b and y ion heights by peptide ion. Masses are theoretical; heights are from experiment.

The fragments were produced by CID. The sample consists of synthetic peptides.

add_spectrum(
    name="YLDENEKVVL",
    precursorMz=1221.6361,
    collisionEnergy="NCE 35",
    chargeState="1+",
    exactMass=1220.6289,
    peak_list={392.182: (1, "b3"), 458.334: (3, "y4"), 521.224: (2, "b4"), 587.376: (1, "y5"), 635.267: (4, "b5"), 701.419: (2, "y6"), 764.310: (14, "b6"), 830.462: (3, "y7"), 892.405: (20, "b7"), 945.489: (3, "y8"), 991.473: (97, "b8"), 1058.573: (1, "y9"), 1090.542: (100, "b9")}
)

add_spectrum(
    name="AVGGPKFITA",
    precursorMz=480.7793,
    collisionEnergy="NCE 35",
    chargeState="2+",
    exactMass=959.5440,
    peak_list={171.113: (15, "b2"), 191.103: (43, "y2"), 228.134: (3, "b3"), 285.156: (7, "b4"), 290.179: (1, "y5^2"), 304.187: (2, "y3"), 338.705: (1, "y6^2"), 367.216: (6, "y7^2"), 382.208: (2, "b5"), 385.732: (3, "b8^2"), 395.727: (7, "y8^2"), 436.255: (100, "b9^2"), 445.261: (7, "y9^2"), 451.255: (3, "y4"), 510.303: (3, "b6"), 657.372: (5, "b7"), 676.403: (13, "y6"), 733.424: (6, "y7"), 770.456: (93, "b8"), 790.446: (57, "y8"), 871.504: (12, "b9"), 889.514: (1, "y9")}
)

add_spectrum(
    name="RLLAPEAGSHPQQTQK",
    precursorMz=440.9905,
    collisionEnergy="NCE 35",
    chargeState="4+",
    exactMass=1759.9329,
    peak_list={138.089: (1, "y2^2"), 147.113: (1, "y1"), 188.613: (1, "y3^2"), 192.142: (1, "b3^2"), 270.192: (1, "b2"), 275.171: (1, "y2"), 276.187: (14, "b5^2"), 337.505: (1, "y9^3"), 340.708: (17, "b6^2"), 344.858: (1, "b10^3"), 361.184: (13, "y10^3"), 365.198: (32, "y6^2"), 376.219: (15, "y3"), 376.227: (15, "b7^2"), 377.209: (7, "b11^3"), 383.277: (13, "b3"), 404.199: (1, "y11^3"), 404.737: (3, "b8^2"), 436.549: (1, "y12^3"), 448.253: (1, "b9^2"), 454.314: (100, "b4"), 460.229: (5, "y13^3"), 477.244: (4, "y8^2"), 497.923: (1, "y14^3"), 504.278: (1, "y4"), 505.754: (36, "y9^2"), 516.783: (3, "b10^2"), 535.618: (1, "y15^3"), 541.273: (77, "y10^2"), 551.366: (1, "b5"), 565.309: (1, "b11^2"), 605.794: (37, "y11^2"), 629.339: (1, "b12^2"), 632.336: (1, "y5"), 654.321: (20, "y12^2"), 680.409: (10, "b6"), 689.839: (1, "y13^2"), 729.389: (4, "y6"), 743.892: (1, "b14^2"), 751.446: (1, "b7"), 807.921: (1, "b15^2"), 808.468: (1, "b8"), 866.448: (1, "y7"), 895.500: (1, "b9"), 953.480: (1, "y8")}
)

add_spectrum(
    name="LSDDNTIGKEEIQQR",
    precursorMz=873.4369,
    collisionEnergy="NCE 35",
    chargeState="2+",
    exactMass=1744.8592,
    peak_list={303.178: (3, "y2"), 316.150: (1, "b3"), 431.177: (11, "b4"), 431.236: (11, "y3"), 465.754: (1, "y7^2"), 494.265: (2, "y8^2"), 537.259: (1, "b10^2"), 544.320: (17, "y4"), 545.220: (5, "b5"), 550.807: (2, "y9^2"), 601.330: (5, "y10^2"), 646.268: (4, "b6"), 658.322: (36, "b12^2"), 658.352: (36, "y11^2"), 673.363: (22, "y5"), 715.865: (34, "y12^2"), 722.352: (1, "b13^2"), 759.352: (4, "b7"), 773.379: (13, "y13^2"), 786.381: (1, "b14^2"), 802.405: (39, "y6"), 816.895: (8, "y14^2"), 930.500: (16, "y7"), 944.468: (2, "b9"), 987.522: (100, "y8"), 1073.511: (6, "b10"), 1100.606: (28, "y9"), 1201.654: (11, "y10"), 1202.554: (11, "b11"), 1315.638: (9, "b12"), 1315.696: (9, "y11"), 1430.723: (1, "y12"), 1443.696: (3, "b13"), 1545.750: (1, "y13"), 1571.755: (3, "b14")}
)

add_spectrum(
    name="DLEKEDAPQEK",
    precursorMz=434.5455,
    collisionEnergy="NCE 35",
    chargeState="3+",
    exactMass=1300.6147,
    peak_list={147.113: (1, "y1"), 229.118: (14, "b2"), 251.137: (18, "y4^2"), 276.155: (1, "y2"), 286.656: (1, "y5^2"), 308.153: (1, "b5^2"), 344.169: (1, "y6^2"), 358.161: (2, "b3"), 365.666: (2, "b6^2"), 401.185: (14, "b7^2"), 404.214: (4, "y3"), 408.690: (2, "y7^2"), 449.711: (1, "b8^2"), 472.738: (6, "y8^2"), 486.256: (1, "b4"), 501.267: (29, "y4"), 537.259: (100, "y9^2"), 572.304: (2, "y5"), 578.262: (2, "b10^2"), 593.801: (1, "y10^2"), 615.298: (1, "b5"), 687.331: (1, "y6"), 730.325: (3, "b6"), 801.362: (4, "b7"), 816.373: (1, "y7"), 944.468: (1, "y8"), 1026.474: (1, "b9")}
)

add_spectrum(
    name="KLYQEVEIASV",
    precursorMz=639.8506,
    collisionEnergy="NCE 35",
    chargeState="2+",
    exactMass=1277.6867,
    peak_list={205.118: (16, "y2"), 242.186: (1, "b2"), 276.155: (11, "y3"), 389.239: (6, "y4"), 405.250: (4, "b3"), 445.735: (1, "b7^2"), 502.277: (15, "b8^2"), 518.282: (16, "y5"), 533.308: (5, "b4"), 537.795: (54, "b9^2"), 581.311: (100, "b10^2"), 617.350: (10, "y6"), 662.351: (3, "b5"), 746.393: (3, "y7"), 761.419: (20, "b6"), 874.452: (2, "y8"), 890.462: (17, "b7"), 1003.546: (46, "b8"), 1037.515: (1, "y9"), 1074.583: (58, "b9"), 1161.615: (3, "b10")}
)

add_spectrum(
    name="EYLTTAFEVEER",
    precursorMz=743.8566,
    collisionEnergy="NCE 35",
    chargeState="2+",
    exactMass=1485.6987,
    peak_list={293.113: (8, "b2"), 304.162: (9, "y2"), 406.197: (6, "b3"), 433.204: (28, "y3"), 440.214: (1, "y7^2"), 507.245: (7, "b4"), 532.273: (29, "y4"), 541.262: (5, "y9^2"), 597.804: (10, "y10^2"), 608.293: (5, "b5"), 661.315: (67, "y5"), 679.330: (19, "b6"), 679.335: (19, "y11^2"), 808.384: (100, "y6"), 826.398: (6, "b7"), 879.421: (54, "y7"), 955.441: (7, "b8"), 980.468: (52, "y8"), 1054.509: (9, "b9"), 1081.516: (44, "y9"), 1183.552: (3, "b10"), 1194.600: (16, "y10"), 1312.594: (2, "b11"), 1357.663: (1, "y11")}
)

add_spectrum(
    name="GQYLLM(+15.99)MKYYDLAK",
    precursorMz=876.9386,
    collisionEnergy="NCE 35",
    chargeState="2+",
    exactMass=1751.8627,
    peak_list={331.234: (53, "y3"), 349.151: (40, "b3"), 446.261: (34, "y4"), 462.235: (24, "b4"), 491.248: (1, "b8^2"), 516.265: (2, "y8^2"), 575.319: (26, "b5"), 589.783: (2, "y9^2"), 609.324: (42, "y5"), 646.325: (25, "y10^2"), 654.312: (3, "b10^2"), 702.867: (47, "y11^2"), 711.825: (13, "b11^2"), 722.354: (17, "b6"), 772.388: (90, "y6"), 784.399: (96, "y12^2"), 803.886: (9, "b13^2"), 848.428: (15, "y13^2"), 853.395: (26, "b7"), 900.483: (50, "y7"), 981.490: (10, "b8"), 1031.523: (40, "y8"), 1144.553: (29, "b9"), 1178.558: (100, "y9"), 1291.642: (69, "y10"), 1307.616: (19, "b10"), 1404.727: (21, "y11"), 1422.643: (75, "b11"), 1535.727: (26, "b12"), 1567.790: (7, "y12"), 1606.764: (29, "b13")}
)

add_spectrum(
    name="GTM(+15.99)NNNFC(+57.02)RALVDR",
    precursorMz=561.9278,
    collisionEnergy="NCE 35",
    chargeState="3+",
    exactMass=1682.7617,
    peak_list={159.076: (1, "b2"), 175.119: (3, "y1"), 251.653: (1, "y4^2"), 287.171: (1, "y5^2"), 290.146: (1, "y2"), 306.112: (1, "b3"), 365.222: (9, "y6^2"), 389.214: (10, "y3"), 420.155: (1, "b4"), 445.237: (11, "y7^2"), 502.298: (7, "y4"), 518.771: (8, "y8^2"), 556.224: (100, "b9^2"), 573.336: (3, "y5"), 575.793: (13, "y9^2"), 591.743: (2, "b10^2"), 632.814: (11, "y10^2"), 648.241: (5, "b6"), 648.285: (5, "b11^2"), 689.836: (45, "y11^2"), 697.819: (1, "b12^2"), 729.437: (1, "y6"), 755.332: (4, "b13^2"), 763.354: (38, "y12^2"), 795.309: (1, "b7"), 813.877: (1, "y13^2"), 889.467: (1, "y7"), 955.340: (1, "b8"), 1036.536: (1, "y8"), 1150.579: (1, "y9"), 1182.478: (1, "b10")}
)

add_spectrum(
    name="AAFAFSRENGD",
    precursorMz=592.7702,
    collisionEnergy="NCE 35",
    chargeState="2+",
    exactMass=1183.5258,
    peak_list={191.066: (6, "y2"), 290.150: (33, "b3"), 305.109: (7, "y3"), 339.146: (1, "y6^2"), 361.187: (41, "b4"), 376.198: (1, "b7^2"), 412.680: (4, "y7^2"), 434.152: (10, "y4"), 440.719: (4, "b8^2"), 448.199: (5, "y8^2"), 497.741: (37, "b9^2"), 508.255: (44, "b5"), 521.733: (100, "y9^2"), 526.251: (67, "b10^2"), 557.252: (10, "y10^2"), 595.287: (1, "b6"), 677.285: (75, "y6"), 751.389: (27, "b7"), 824.353: (86, "y7"), 880.431: (30, "b8"), 895.390: (37, "y8"), 994.474: (18, "b9"), 1042.459: (10, "y9"), 1051.496: (2, "b10")}
)